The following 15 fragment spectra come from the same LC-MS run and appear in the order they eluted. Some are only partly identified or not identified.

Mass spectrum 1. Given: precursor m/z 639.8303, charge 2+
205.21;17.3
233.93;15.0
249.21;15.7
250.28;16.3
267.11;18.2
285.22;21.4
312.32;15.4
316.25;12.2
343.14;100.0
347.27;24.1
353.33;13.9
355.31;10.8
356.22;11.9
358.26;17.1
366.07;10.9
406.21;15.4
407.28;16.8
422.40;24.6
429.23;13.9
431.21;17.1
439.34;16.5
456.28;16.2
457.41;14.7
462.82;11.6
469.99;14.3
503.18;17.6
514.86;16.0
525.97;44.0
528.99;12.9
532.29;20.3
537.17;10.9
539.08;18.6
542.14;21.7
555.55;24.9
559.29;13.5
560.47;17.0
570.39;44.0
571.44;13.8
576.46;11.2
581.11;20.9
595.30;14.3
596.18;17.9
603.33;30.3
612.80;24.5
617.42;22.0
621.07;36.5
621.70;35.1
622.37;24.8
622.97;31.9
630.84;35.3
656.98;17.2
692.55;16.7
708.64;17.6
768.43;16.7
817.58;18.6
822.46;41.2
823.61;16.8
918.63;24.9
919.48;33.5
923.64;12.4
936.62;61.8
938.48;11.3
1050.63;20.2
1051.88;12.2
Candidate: GNIATNHN[Deamidated]LPAR (confidence 0.55); else GNIATN[Deamidated]HNLPAR (confidence 0.30); else none of these (confidence 0.15)
The fragments leave the site open.
Measured neutral mass: 1277.646 Da
Ions assigned under the best match:
- y3, 343.14
- y4, 456.28
- y7, 822.46
- y8, 923.64
- b3, 285.22
- b4, 356.22
- b9, 936.62
- b3-H2O, 267.11
- b9-NH3, 919.48
- a5, 429.23
- b5-H2O or y4-NH3, 439.34
- parent-H2O 2+, 630.84
- y7 M+1, 823.61

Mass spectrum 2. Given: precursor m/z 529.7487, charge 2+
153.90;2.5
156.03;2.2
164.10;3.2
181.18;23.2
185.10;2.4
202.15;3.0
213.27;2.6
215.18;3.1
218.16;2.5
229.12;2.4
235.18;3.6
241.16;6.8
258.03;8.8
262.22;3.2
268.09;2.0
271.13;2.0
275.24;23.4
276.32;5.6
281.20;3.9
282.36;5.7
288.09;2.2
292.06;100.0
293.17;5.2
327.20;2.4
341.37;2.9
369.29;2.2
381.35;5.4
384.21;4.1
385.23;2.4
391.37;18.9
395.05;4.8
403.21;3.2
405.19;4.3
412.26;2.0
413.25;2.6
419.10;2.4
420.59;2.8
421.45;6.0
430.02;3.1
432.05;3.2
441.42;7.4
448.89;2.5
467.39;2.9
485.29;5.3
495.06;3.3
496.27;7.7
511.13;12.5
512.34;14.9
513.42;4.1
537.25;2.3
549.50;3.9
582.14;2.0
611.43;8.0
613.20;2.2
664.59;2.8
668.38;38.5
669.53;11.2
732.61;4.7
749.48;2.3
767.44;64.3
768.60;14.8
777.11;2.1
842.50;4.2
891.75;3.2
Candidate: YQVGN[Deamidated]TYGR (confidence 0.99)
Cleavages seen: 4 of 8
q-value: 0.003
Measured neutral mass: 1057.483 Da
Order taken from the database: Y1-Q2, T6-R9
Ions assigned:
- y4, 496.27
- y5, 611.43
- y6, 668.38
- y7, 767.44
- b2, 292.06
- b3, 391.37
- y2-NH3, 215.18
- y7-H2O, 749.48
- b2-NH3, 275.24
- y6 M+1, 669.53
- y7 M+1, 768.60

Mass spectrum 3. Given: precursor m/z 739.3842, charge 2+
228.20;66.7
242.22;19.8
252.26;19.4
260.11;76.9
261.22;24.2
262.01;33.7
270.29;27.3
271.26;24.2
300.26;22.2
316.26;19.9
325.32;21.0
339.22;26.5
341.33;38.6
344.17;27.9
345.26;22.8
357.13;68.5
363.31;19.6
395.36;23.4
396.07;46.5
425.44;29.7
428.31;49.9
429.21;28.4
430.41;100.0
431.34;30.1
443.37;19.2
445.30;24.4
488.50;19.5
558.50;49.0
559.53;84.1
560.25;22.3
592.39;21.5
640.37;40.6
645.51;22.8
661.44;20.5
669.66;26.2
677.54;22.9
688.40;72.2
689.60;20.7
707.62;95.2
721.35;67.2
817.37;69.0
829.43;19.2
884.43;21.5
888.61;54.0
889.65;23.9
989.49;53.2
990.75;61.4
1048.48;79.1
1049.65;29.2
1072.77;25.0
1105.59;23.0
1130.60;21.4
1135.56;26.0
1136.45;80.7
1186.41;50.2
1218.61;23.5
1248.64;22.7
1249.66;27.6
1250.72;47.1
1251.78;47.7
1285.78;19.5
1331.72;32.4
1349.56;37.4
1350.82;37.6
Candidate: KVNM[Oxidation]TAEEEGLLK (confidence 0.99)
Cleavages seen: 12 of 12
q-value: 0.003
Measured neutral mass: 1476.754 Da
Order taken from the database: none
Ions assigned:
- y2, 260.11
- y4, 430.41
- y5, 559.53
- y6, 688.40
- y7, 817.37
- y8, 888.61
- y9, 989.49
- y10, 1136.45
- y11, 1250.72
- y12, 1349.56
- b2, 228.20
- b6, 661.44
- b9, 1048.48
- b10, 1105.59
- b11, 1218.61
- b12, 1331.72
- y2-H2O, 242.22
- b3-NH3, 325.32
- y4 M+1, 431.34
- y8 M+1, 889.65
- b9 M+1, 1049.65

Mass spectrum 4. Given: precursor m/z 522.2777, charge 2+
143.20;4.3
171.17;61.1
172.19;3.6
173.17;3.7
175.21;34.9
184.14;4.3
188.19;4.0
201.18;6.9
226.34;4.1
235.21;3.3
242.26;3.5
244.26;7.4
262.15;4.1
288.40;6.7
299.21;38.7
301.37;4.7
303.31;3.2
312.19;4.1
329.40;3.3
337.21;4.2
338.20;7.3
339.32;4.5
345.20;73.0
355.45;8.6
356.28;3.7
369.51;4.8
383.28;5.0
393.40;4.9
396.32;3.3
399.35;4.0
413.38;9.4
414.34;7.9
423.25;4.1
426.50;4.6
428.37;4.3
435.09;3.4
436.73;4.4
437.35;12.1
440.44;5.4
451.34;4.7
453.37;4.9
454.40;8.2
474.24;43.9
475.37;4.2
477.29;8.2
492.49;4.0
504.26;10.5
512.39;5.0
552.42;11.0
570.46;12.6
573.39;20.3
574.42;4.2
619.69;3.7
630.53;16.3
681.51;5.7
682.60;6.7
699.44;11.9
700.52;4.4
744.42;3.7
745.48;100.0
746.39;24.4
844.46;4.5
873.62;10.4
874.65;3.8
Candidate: GLQN[Deamidated]GVEGLR (confidence 0.99)
Cleavages seen: 8 of 9
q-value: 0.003
Measured neutral mass: 1042.541 Da
Order taken from the database: G1-L2
Ions assigned:
- y1, 175.21
- y2, 288.40
- y3, 345.20
- y4, 474.24
- y5, 573.39
- y6, 630.53
- y7, 745.48
- y8, 873.62
- y8 2+, 437.35
- b2, 171.17
- b3, 299.21
- b6, 570.46
- b7, 699.44
- b4-H2O, 396.32
- b5-H2O, 453.37
- b5-NH3, 454.40
- b6-H2O, 552.42
- b7-H2O, 681.51
- a2, 143.20
- y4 M+1, 475.37
- y5 M+1, 574.42
- b7 M+1, 700.52
- y7 M+1, 746.39
- y8 M+1, 874.65

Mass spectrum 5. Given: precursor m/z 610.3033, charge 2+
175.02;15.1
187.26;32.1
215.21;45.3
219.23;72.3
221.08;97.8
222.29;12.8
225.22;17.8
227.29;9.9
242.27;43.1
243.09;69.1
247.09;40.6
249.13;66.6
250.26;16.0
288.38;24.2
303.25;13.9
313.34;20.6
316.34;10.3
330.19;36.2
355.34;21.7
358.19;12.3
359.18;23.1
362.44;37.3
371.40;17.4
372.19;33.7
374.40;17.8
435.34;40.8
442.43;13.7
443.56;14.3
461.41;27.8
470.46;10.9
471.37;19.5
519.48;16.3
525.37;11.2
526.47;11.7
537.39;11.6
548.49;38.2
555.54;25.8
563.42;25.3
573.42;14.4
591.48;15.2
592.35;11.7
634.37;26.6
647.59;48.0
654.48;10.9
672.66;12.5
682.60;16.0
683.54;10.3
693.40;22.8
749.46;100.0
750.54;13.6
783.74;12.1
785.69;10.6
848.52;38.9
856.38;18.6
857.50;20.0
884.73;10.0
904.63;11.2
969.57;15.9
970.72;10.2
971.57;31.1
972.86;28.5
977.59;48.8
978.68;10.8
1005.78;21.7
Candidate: IQ[Deamidated]EVDAQM[Oxidation]LR (confidence 0.95)
Cleavages seen: 7 of 9
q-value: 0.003
Measured neutral mass: 1218.592 Da
Order taken from the database: I1-Q2, L9-R10
Ions assigned:
- y2, 288.38
- y3, 435.34
- y4, 563.42
- y5, 634.37
- y6, 749.46
- y7, 848.52
- y8, 977.59
- b2, 243.09
- b3, 372.19
- b4, 471.37
- b2-H2O, 225.22
- b3-NH3, 355.34
- a2, 215.21
- y6 M+1, 750.54
- y8 M+1, 978.68

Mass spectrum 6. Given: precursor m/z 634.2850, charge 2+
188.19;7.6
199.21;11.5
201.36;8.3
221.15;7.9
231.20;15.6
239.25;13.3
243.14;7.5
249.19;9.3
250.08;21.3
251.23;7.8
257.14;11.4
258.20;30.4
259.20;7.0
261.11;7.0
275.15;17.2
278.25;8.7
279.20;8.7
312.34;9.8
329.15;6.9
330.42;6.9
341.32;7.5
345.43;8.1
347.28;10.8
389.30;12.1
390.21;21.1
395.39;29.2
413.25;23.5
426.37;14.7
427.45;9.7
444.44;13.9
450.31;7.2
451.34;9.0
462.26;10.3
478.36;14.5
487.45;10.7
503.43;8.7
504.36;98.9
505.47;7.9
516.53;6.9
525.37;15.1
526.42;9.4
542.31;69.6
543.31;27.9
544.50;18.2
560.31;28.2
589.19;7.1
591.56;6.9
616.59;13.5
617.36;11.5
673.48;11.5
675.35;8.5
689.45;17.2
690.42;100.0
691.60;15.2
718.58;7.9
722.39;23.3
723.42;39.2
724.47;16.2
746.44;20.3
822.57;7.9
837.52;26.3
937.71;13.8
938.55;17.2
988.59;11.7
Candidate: ESLTM[Oxidation]WNN[Deamidated]QK (confidence 0.65); else ESLTM[Oxidation]WN[Deamidated]NQK (confidence 0.30)
The fragments leave the site open.
Measured neutral mass: 1266.555 Da
Ions assigned under the best match:
- y2, 275.15
- y3, 390.21
- y4, 504.36
- y5, 690.42
- y6, 837.52
- y7, 938.55
- b3, 330.42
- y2-NH3, 258.20
- b2-H2O, 199.21
- b3-H2O, 312.34
- b4-H2O, 413.25
- b5-H2O, 560.31
- b6-H2O, 746.44
- y4 M+1, 505.47
- y5 M+1, 691.60

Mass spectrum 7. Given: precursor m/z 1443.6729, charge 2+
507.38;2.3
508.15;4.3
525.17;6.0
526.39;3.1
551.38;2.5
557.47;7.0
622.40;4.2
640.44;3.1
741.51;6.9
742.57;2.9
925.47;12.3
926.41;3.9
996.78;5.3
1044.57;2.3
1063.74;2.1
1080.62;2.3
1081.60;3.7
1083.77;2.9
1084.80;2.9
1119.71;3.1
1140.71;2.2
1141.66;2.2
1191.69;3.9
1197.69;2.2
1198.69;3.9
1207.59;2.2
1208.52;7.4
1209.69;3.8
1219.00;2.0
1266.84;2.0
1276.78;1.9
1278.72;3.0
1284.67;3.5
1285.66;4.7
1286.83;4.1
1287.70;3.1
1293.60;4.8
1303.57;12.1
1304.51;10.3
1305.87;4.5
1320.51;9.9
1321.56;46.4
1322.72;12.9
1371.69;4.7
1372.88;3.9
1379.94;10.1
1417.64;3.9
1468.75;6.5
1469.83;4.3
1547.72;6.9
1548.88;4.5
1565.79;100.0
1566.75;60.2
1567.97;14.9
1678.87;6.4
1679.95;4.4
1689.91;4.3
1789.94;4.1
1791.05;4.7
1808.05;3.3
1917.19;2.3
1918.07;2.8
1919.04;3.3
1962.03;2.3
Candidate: SNHADN[Deamidated]PTNQQLPPSSGGSAPSPSPSPTR (confidence 0.55); else SN[Deamidated]HADNPTNQQLPPSSGGSAPSPSPSPTR (confidence 0.20); else SNHADNPTNQ[Deamidated]QLPPSSGGSAPSPSPSPTR (confidence 0.10); else SNHADNPTN[Deamidated]QQLPPSSGGSAPSPSPSPTR (confidence 0.05)
The fragments leave the site open.
Measured neutral mass: 2885.331 Da
Ions assigned under the best match:
- y5, 557.47
- y7, 741.51
- y9, 925.47
- y12, 1140.71
- y13, 1197.69
- y14, 1284.67
- y15, 1371.69
- y16, 1468.75
- y17, 1565.79
- y18, 1678.87
- b5, 525.17
- b11, 1208.52
- b12, 1321.56
- b16, 1689.91
- b20, 1962.03
- y17-H2O, 1547.72
- y19-NH3, 1789.94
- b5-NH3, 508.15
- b6-H2O, 622.40
- b12-H2O, 1303.57
- a12, 1293.60
- y7 M+1, 742.57
- y9 M+1, 926.41
- b11 M+1, 1209.69
- b12 M+1, 1322.72
- y15 M+1, 1372.88
- y16 M+1, 1469.83
- y17-H2O M+1, 1548.88
- y17 M+1, 1566.75
- y18 M+1, 1679.95
- y19-NH3 M+1, 1791.05

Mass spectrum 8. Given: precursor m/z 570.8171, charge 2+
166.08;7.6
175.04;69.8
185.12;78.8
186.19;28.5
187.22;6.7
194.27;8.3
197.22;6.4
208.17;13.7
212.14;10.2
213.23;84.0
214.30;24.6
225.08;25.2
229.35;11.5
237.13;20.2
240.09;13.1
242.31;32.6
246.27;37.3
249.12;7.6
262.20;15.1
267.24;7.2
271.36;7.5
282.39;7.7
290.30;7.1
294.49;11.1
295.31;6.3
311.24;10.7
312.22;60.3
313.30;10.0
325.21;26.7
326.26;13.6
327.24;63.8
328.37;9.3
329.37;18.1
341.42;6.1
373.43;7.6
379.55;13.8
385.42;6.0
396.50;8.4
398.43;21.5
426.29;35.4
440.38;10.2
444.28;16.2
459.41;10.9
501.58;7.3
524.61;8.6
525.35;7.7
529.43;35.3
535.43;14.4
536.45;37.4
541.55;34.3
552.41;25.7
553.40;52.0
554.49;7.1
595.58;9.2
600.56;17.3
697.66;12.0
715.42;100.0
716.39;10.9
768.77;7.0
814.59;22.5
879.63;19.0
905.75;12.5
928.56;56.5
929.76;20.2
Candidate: LVNVDAPGIDK (confidence 0.99)
Cleavages seen: 6 of 10
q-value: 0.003
Measured neutral mass: 1139.620 Da
Order taken from the database: L1-V2, P7-I9, D10-K11
Ions assigned:
- y2, 262.20
- y5, 529.43
- y6, 600.56
- y7, 715.42
- y8, 814.59
- y9, 928.56
- b2, 213.23
- b3, 327.24
- b4, 426.29
- b9, 879.63
- a2, 185.12
- a4, 398.43
- y7 M+1, 716.39
- y9 M+1, 929.76

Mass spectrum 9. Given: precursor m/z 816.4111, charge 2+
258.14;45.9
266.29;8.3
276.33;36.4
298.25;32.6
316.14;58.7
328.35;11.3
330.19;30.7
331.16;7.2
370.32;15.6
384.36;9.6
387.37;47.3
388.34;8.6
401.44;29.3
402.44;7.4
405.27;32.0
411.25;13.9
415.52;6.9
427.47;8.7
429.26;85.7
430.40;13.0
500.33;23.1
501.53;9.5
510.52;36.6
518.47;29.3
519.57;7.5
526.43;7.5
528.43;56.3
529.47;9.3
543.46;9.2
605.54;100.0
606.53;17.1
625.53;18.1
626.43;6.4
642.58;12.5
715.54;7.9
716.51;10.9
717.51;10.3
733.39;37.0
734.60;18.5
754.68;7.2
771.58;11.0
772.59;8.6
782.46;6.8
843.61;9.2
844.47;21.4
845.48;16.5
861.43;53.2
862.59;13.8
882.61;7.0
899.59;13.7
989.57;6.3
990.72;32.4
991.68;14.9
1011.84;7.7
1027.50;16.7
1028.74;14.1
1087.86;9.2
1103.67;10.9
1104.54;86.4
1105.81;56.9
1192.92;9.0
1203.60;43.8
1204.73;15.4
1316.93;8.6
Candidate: VTDLVNQ[Deamidated]QQSLEEK (confidence 0.60); else VTDLVN[Deamidated]QQQSLEEK (confidence 0.30); else VTDLVNQQ[Deamidated]QSLEEK (confidence 0.05)
The fragments leave the site open.
Measured neutral mass: 1630.808 Da
Ions assigned under the best match:
- y2, 276.33
- y3, 405.27
- y6, 733.39
- y7, 861.43
- y9, 1104.54
- y10, 1203.60
- y12 2+, 716.51
- b3, 316.14
- b4, 429.26
- b5, 528.43
- b8, 899.59
- b9, 1027.50
- y2-H2O, 258.14
- y7-NH3, 844.47
- b3-H2O, 298.25
- b4-H2O, 411.25
- b8-NH3, 882.61
- a5 or y4-H2O, 500.33
- b4 M+1, 430.40
- b5 M+1, 529.47
- y7 M+1, 862.59
- y10 M+1, 1204.73

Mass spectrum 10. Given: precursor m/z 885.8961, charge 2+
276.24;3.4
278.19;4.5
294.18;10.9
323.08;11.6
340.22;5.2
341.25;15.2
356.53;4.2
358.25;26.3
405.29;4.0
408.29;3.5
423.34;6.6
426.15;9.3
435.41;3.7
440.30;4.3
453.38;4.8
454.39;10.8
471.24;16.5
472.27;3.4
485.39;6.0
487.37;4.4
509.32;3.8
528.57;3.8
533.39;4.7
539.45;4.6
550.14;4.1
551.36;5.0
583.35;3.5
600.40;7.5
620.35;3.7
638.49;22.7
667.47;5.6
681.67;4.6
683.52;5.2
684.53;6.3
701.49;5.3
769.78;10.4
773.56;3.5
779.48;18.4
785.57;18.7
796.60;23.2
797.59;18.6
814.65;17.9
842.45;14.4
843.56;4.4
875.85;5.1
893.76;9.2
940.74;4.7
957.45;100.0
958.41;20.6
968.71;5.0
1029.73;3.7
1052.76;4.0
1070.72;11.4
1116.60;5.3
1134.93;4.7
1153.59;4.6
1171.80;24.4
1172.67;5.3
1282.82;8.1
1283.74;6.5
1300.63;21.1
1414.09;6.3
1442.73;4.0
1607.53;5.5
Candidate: DNQIETLN[Deamidated]GFSQEM[Oxidation]K (confidence 0.98)
Cleavages seen: 11 of 14
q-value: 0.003
Measured neutral mass: 1769.778 Da
Order taken from the database: D1-Q3, M14-K15
Ions assigned:
- y2, 294.18
- y3, 423.34
- y4, 551.36
- y5, 638.49
- y6, 785.57
- y7, 842.45
- y8, 957.45
- y9, 1070.72
- y10, 1171.80
- y11, 1300.63
- b3, 358.25
- b4, 471.24
- b5, 600.40
- b6, 701.49
- b7, 814.65
- y2-H2O, 276.24
- y3-H2O, 405.29
- y4-H2O, 533.39
- y5-H2O, 620.35
- y10-H2O, 1153.59
- y11-H2O, 1282.82
- b3-H2O, 340.22
- b3-NH3, 341.25
- b4-H2O, 453.38
- b4-NH3, 454.39
- b5-NH3, 583.35
- b6-H2O, 683.52
- b6-NH3, 684.53
- b7-H2O, 796.60
- b9-H2O, 968.71
- b10-NH3, 1116.60
- b4 M+1, 472.27
- y7 M+1, 843.56
- y8 M+1, 958.41
- y10 M+1, 1172.67

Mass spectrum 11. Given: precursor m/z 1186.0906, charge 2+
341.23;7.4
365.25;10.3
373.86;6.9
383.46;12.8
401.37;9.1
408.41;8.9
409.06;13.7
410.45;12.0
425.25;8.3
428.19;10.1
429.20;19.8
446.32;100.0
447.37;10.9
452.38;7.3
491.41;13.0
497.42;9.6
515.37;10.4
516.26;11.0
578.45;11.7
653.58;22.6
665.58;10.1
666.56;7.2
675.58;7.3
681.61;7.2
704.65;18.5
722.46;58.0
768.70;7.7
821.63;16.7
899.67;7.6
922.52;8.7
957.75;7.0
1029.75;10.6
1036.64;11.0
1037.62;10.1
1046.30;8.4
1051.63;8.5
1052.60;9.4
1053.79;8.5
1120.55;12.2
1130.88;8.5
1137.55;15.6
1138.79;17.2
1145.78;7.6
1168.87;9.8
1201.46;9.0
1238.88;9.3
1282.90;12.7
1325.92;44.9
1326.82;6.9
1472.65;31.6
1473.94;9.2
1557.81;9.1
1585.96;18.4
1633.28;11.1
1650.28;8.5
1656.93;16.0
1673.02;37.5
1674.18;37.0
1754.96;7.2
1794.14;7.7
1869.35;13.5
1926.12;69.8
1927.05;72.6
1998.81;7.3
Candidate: KTTN[Deamidated]GPVSLFSTTNTVGSSGTTGR (confidence 0.90)
Cleavages seen: 14 of 23
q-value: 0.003
Measured neutral mass: 2370.167 Da
Order taken from the database: K1-N4, G5-V7, G20-R24
Ions assigned:
- y5, 491.41
- y6, 578.45
- y7, 665.58
- y8, 722.46
- y9, 821.63
- y10, 922.52
- y11, 1036.64
- y12, 1137.55
- y13, 1238.88
- y14, 1325.92
- y15, 1472.65
- y16, 1585.96
- y17, 1673.02
- y20, 1926.12
- b4, 446.32
- b9, 899.67
- b18, 1794.14
- y18-NH3, 1754.96
- b4-H2O, 428.19
- b4-NH3, 429.20
- b7-H2O, 681.61
- b8-H2O, 768.70
- b10-NH3, 1029.75
- b4 M+1, 447.37
- y14 M+1, 1326.82
- y17 M+1, 1674.18
- y20 M+1, 1927.05

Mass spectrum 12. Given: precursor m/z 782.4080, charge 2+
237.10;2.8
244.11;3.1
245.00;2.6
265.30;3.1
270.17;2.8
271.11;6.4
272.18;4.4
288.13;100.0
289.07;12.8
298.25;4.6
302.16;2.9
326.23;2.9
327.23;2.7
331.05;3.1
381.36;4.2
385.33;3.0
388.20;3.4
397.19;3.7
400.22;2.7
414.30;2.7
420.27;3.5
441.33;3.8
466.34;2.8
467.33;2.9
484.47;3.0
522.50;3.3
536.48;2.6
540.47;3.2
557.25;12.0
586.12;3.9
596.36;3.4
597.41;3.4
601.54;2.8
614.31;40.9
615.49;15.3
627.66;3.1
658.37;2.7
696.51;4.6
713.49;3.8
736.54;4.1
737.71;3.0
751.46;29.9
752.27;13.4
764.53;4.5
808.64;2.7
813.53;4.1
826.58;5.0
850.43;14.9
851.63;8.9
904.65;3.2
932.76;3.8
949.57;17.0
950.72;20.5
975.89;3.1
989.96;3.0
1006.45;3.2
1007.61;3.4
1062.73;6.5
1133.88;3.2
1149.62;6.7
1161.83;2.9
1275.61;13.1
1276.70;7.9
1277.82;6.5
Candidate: GEN[Deamidated]LSLVVHGPGDIR (confidence 0.90)
Cleavages seen: 10 of 14
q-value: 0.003
Measured neutral mass: 1562.801 Da
Order taken from the database: G1-N3, P11-G12, I14-R15
Ions assigned:
- y2, 288.13
- y5, 557.25
- y6, 614.31
- y7, 751.46
- y8, 850.43
- y9, 949.57
- y10, 1062.73
- y11, 1149.62
- b3, 302.16
- b8, 813.53
- b9, 950.72
- b10, 1007.61
- b12, 1161.83
- y2-H2O, 270.17
- y3-H2O, 385.33
- y6-H2O, 596.36
- b4-H2O, 397.19
- b7-H2O, 696.51
- y7 M+1, 752.27
- y8 M+1, 851.63

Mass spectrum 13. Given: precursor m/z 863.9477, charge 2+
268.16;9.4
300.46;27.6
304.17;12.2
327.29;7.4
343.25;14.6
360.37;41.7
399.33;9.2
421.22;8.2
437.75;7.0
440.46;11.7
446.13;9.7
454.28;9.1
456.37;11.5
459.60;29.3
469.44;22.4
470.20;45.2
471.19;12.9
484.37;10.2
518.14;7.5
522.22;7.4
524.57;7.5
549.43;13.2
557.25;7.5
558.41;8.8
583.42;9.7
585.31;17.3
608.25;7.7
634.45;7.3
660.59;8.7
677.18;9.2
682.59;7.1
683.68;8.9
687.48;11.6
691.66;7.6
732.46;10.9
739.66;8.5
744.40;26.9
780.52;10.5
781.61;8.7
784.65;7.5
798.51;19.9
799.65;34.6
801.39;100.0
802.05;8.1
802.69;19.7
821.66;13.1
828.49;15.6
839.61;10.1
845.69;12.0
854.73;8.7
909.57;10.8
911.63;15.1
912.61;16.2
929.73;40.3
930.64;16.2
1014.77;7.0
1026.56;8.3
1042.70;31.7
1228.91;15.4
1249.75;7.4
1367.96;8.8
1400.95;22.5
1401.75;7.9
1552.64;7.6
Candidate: VVQN[Deamidated]GWIQGGDIVQGR (confidence 0.95)
Cleavages seen: 9 of 15
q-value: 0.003
Measured neutral mass: 1725.881 Da
Order taken from the database: V1-Q3, N4-G5, D11-I12, Q14-R16
Ions assigned:
- y3, 360.37
- y4, 459.60
- y6, 687.48
- y7, 744.40
- y8, 801.39
- y9, 929.73
- y10, 1042.70
- y10 2+, 522.22
- y11, 1228.91
- y13, 1400.95
- b3, 327.29
- b7, 798.51
- b13, 1367.96
- y3-NH3, 343.25
- y8-NH3, 784.65
- y9-H2O, 911.63
- y9-NH3, 912.61
- y12-H2O 2+, 634.45
- b7-H2O, 780.52
- b8-NH3, 909.57
- y9 M+1, 930.64
- y13 M+1, 1401.75

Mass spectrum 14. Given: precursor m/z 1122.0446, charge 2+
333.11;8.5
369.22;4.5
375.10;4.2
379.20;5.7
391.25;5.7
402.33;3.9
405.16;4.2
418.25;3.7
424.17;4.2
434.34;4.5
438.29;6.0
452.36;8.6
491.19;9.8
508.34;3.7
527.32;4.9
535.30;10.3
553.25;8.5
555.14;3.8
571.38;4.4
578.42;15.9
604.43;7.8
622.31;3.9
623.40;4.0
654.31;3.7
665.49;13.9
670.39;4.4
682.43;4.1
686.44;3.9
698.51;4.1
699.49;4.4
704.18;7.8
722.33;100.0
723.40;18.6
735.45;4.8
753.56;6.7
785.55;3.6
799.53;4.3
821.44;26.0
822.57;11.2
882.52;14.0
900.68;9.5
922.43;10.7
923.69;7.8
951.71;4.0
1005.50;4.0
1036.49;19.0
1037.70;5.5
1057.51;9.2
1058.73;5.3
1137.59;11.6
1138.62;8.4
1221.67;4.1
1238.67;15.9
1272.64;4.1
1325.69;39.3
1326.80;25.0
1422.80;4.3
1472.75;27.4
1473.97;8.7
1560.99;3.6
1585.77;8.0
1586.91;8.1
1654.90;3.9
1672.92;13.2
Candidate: TTN[Deamidated]GPVSLFSTTNTVGSSGTTGR (confidence 0.95)
Cleavages seen: 16 of 22
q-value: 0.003
Measured neutral mass: 2242.075 Da
Order taken from the database: T1-G4, P5-V6, T21-R23
Ions assigned:
- y3, 333.11
- y4, 434.34
- y5, 491.19
- y6, 578.42
- y7, 665.49
- y8, 722.33
- y9, 821.44
- y10, 922.43
- y11, 1036.49
- y12, 1137.59
- y13, 1238.67
- y14, 1325.69
- y15, 1472.75
- y16, 1585.77
- y17, 1672.92
- b4, 375.10
- b6, 571.38
- b10, 1005.50
- b14, 1422.80
- y13-NH3, 1221.67
- y17-H2O, 1654.90
- b6-H2O, 553.25
- b8-H2O, 753.56
- b9-H2O, 900.68
- b16-H2O, 1560.99
- y8 M+1, 723.40
- y9 M+1, 822.57
- y12 M+1, 1138.62
- y14 M+1, 1326.80
- y16 M+1, 1586.91

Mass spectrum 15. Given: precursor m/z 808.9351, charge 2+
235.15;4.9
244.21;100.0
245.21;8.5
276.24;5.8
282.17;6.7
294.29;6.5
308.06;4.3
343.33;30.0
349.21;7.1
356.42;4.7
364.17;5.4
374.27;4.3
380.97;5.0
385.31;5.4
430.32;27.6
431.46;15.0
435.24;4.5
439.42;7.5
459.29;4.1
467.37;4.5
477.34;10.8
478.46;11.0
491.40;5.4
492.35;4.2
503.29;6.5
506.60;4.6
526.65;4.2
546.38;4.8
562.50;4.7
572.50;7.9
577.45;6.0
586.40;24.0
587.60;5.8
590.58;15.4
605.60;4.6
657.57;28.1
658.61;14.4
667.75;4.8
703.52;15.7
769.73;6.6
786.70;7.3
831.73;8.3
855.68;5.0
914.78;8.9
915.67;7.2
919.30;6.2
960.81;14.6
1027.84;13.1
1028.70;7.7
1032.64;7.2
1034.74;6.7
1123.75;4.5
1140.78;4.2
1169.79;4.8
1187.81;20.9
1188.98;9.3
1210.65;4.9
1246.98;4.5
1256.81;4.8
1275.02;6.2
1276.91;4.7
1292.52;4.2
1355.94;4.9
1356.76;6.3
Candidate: LSM[Oxidation]ELLQEAGVSVPK (confidence 0.99)
Cleavages seen: 9 of 14
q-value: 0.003
Measured neutral mass: 1615.856 Da
Order taken from the database: L1-E4, G10-V11, P14-K15
Ions assigned:
- y2, 244.21
- y3, 343.33
- y4, 430.32
- y6, 586.40
- y7, 657.57
- y8, 786.70
- y9, 914.78
- y10, 1027.84
- y11, 1140.78
- b4, 477.34
- b5, 590.58
- b6, 703.52
- b7, 831.73
- b8, 960.81
- b11, 1187.81
- y8-NH3, 769.73
- y11-NH3, 1123.75
- b4-H2O, 459.29
- b5-H2O, 572.50
- b11-H2O, 1169.79
- b12-H2O, 1256.81
- b13-H2O, 1355.94
- b13-NH3, 1356.76
- a5, 562.50
- y7 M+1, 658.61
- y10 M+1, 1028.70
- b11 M+1, 1188.98

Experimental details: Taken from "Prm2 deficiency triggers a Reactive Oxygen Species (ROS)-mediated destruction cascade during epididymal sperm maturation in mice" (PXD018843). Sample source (organism): Mus musculus. Proteins were subjected to digestion with trypsin. The spectra come from LTQ Orbitrap Elite, and fragmentation was by CID. Expect fragment mass errors of up to 0.5 m/z.